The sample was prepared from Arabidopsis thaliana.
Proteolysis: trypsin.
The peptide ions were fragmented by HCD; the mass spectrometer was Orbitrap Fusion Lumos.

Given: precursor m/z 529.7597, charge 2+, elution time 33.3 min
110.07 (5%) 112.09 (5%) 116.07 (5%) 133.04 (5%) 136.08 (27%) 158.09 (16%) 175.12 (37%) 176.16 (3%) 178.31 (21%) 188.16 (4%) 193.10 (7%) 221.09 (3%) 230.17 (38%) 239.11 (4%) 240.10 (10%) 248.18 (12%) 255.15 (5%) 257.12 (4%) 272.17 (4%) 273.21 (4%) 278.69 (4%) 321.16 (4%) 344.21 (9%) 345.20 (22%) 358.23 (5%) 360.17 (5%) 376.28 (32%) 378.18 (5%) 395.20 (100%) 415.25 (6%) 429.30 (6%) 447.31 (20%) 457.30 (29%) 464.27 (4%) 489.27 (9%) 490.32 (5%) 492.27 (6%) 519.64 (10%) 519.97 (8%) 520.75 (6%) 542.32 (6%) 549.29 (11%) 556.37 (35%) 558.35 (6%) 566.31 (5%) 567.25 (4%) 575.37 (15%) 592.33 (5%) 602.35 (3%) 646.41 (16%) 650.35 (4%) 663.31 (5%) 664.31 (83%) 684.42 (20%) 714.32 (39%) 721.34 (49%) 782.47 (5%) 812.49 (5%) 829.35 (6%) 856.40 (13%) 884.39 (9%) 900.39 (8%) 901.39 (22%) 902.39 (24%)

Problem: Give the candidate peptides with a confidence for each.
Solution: [TMT6plex]-DFGDGYR, very high, 99%

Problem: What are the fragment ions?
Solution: {"175.12": "y1", "395.20": "y3", "567.25": "y5", "714.32": "y6", "345.20": "b1", "492.27": "b2", "549.29": "b3", "664.31": "b4", "721.34": "b5", "884.39": "b6", "158.09": "y1-NH3", "321.16": "y2-NH3", "378.18": "y3-NH3", "464.27": "a2", "856.40": "a6", "520.75": "p-H2O^2", "193.10": "int GY-CO", "221.09": "int GY", "112.09": "imm. R-NH3", "136.08": "imm. Y", "230.17": "whole tag"}
Probably co-isolated: [TMT6plex]-NLVQQQAQAK[TMT6plex] [z=3] - y1 376.28, y2 447.31, b2 457.30, b3 556.37, y3 575.37, y4 646.41, b4 684.42, b5 812.49